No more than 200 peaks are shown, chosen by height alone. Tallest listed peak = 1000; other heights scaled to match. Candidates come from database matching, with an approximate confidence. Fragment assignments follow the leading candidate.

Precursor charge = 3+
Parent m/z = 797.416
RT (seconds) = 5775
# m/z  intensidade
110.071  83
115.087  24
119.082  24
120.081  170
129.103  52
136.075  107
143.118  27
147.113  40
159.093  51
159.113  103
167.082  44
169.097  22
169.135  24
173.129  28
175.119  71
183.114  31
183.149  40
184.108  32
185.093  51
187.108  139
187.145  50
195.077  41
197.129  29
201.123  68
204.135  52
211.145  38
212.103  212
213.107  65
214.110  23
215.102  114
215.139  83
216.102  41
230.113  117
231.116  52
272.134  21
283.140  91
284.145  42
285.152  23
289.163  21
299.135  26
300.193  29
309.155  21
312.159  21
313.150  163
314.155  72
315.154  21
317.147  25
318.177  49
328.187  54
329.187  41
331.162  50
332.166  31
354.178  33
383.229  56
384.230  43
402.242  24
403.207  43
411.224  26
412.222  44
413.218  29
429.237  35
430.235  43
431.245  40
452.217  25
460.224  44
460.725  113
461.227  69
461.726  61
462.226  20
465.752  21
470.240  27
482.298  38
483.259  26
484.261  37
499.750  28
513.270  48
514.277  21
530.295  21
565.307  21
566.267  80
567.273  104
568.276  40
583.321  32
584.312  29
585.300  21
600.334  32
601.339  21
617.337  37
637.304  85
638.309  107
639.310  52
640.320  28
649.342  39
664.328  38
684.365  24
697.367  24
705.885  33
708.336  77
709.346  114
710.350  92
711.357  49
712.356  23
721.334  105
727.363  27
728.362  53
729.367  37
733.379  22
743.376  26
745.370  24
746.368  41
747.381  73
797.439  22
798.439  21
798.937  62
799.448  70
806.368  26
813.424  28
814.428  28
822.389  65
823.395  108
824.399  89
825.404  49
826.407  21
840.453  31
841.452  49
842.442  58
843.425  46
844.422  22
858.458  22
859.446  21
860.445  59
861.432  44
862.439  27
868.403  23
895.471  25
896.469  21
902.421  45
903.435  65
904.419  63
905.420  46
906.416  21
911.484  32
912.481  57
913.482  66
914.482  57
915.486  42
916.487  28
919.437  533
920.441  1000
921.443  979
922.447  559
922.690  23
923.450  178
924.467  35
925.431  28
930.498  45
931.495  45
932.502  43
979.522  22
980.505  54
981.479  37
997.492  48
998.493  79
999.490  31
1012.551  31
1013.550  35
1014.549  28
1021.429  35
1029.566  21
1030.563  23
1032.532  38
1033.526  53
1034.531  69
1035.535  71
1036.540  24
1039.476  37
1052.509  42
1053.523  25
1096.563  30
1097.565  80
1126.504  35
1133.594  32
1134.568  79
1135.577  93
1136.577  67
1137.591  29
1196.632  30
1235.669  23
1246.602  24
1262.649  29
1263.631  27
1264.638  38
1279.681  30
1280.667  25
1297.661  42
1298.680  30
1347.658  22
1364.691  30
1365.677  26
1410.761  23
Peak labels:
- 175.119: y1 +R
- 289.163: y2 +N
- 403.207: y3 +N
- 566.267: y4 +Y
- 637.304: y5 +A
- 708.336: y6 +A
- 822.389: y7 +N
- 919.437: y8 +P
- 460.224: y8(2+)
- 1032.532: y9 +L
- 215.102: b2 +VN(deam)
- 328.187: b3 +L
- 429.237: b4 +T
- 745.370: b7 +TNT
- 858.458: b8 +I
- 272.134: y2-NH3
- 902.421: y8-NH3
- 411.224: b4-H2O
- 727.363: b7-H2O
- 840.453: b8-H2O
- 911.484: b9-H2O
- 912.481: b9-NH3
- 187.108: a2
- 300.193: a3
- 283.140: PNA internal
- 299.135: TTN-H2O internal
- 313.150: TQT-H2O internal
- 317.147: TTN internal
- 331.162: TQT internal
- 354.178: PNAA internal
- 136.075: imm Y
- 284.145: PNA internal 13C
- 314.155: TQT-H2O internal 13C
- 913.482: b9-NH3 13C
- 914.482: b9-NH3 13C2
- 915.486: b9-NH3 13C3
Top candidate: VN(deam)LTTNTIAVTQTLPNAAYNNR
Confidence: 98%
Share of listed intensity explained: 20%
Protein match: Olfactomedin-4 (OLFM4, Q6UX06)
Taxon: Homo sapiens
Order not shown by the fragments: V1-N2, T5-T7, A9-T13

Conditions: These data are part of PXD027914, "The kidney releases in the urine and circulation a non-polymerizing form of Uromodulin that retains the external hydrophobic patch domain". Sample: Homo sapiens. Sample details: material: urine; method: Orbitrap Exploris 480, FAIMS 3 compensation voltages, 180 min gradient. Proteins were cut into peptides with trypsin. Fragmentation: HCD.